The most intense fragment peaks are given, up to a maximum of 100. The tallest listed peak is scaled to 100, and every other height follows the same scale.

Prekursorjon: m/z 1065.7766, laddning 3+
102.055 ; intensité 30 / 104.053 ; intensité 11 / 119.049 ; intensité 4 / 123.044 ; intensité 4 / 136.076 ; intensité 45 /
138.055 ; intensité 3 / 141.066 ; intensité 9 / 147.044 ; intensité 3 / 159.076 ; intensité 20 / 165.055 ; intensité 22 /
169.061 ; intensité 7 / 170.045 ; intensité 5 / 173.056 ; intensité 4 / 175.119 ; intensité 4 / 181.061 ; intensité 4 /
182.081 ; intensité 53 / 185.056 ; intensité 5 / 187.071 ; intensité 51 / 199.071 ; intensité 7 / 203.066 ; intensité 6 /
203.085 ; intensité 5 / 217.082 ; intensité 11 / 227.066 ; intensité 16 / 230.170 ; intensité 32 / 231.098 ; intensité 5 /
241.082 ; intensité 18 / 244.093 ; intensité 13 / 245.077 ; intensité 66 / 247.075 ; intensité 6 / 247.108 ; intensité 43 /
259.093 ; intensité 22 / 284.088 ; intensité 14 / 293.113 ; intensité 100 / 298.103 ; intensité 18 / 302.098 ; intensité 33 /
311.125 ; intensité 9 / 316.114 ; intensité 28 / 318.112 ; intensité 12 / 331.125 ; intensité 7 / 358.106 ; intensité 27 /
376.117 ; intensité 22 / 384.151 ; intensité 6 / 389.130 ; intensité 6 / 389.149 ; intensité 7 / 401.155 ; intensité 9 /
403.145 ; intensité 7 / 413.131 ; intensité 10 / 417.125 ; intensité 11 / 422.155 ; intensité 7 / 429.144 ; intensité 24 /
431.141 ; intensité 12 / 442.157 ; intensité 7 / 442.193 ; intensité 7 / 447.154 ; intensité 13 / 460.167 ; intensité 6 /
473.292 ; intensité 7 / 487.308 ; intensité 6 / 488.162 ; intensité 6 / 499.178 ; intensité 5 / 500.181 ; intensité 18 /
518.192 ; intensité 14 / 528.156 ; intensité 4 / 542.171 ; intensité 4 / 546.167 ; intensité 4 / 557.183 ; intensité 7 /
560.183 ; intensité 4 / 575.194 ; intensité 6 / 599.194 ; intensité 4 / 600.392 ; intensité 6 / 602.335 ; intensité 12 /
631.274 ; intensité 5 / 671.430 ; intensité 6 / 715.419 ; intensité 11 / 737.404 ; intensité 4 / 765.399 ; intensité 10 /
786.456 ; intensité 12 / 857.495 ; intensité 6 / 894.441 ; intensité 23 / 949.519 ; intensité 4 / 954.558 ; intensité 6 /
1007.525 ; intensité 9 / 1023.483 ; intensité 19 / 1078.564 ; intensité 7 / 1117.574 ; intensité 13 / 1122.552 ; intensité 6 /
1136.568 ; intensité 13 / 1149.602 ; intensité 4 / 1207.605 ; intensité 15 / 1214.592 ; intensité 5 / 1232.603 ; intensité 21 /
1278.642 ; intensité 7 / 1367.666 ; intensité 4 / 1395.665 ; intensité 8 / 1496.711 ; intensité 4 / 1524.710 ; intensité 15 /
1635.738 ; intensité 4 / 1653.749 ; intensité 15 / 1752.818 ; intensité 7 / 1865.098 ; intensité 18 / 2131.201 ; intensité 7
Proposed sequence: EDMAALEK[TMT6plex]DYEEVGADSADGEDEGEEY (very high)
Calculated mass: 3194.3084 Da; Matched intensity: 73%; Cleavages seen: 13 of 26; Protein match: Tubulin alpha-1C chain (TUBA1C, Q9BQE3); Residues: 423-449; Precursor neutral mass: 3194.308 Da
What each peak is: 293.113 -> y2-H2O, 245.077 -> b2, 182.081 -> y1, 187.071 -> internal-AD, 136.076 -> Y immonium, 302.098 -> internal-DGE, 230.170 -> cleaved tag, 102.055 -> a1, 316.114 -> internal-EGE, 358.106 -> b3-H2O, 429.144 -> b4-H2O, 259.093 -> internal-EE, 376.117 -> b3, 1232.603 -> b9, 159.076 -> internal-SA, 298.103 -> internal-EGE-H2O, 241.082 -> internal-EE-H2O, 500.181 -> b5-H2O, 227.066 -> b2-H2O, 1653.749 -> b12, 1524.710 -> b11, 518.192 -> b5, 284.088 -> internal-DGE-H2O, 447.154 -> b4, 244.093 -> internal-GAD, 1117.574 -> b8, 431.141 -> internal-GEDE, 318.112 -> internal-DMA, 602.335 -> internal-EK[TMT6plex]D, 217.082 -> a2, 715.419 -> internal-LEK[TMT6plex]D, 104.053 -> M immonium, 417.125 -> internal-DGED, 765.399 -> internal-EK[TMT6plex]DY, 311.125 -> y2, 141.066 -> internal-SA-H2O, 1395.665 -> b10, 473.292 -> internal-K[TMT6plex]D, 422.155 -> y3-H2O, 1752.818 -> b13, 389.149 -> internal-DMAA, 331.125 -> internal-GADS, 600.392 -> internal-LEK[TMT6plex], 389.130 -> internal-DSAD, 247.075 -> internal-DM, 487.308 -> internal-EK[TMT6plex], 671.430 -> internal-ALEK[TMT6plex], 203.066 -> internal-DS, 203.085 -> internal-MA, 1214.592 -> b9-H2O, 231.098 -> internal-EE-CO, 631.274 -> b6, 185.056 -> internal-DS-H2O, 173.056 -> internal-DG, 1367.666 -> a10, 1635.738 -> b12-H2O, 1496.711 -> a11

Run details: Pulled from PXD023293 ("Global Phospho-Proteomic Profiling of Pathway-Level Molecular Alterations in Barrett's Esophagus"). Source organism: Homo sapiens. The sample: material: esophageal biopsy; multiplexed: Barrett's esophagus, paired adjacent normal and non-Barrett's control biopsies. The peptides result from digestion with trypsin. Spectrometer: Q Exactive HF-X. Fragment peaks have been charge-reduced to 1+ wherever their charge could be determined.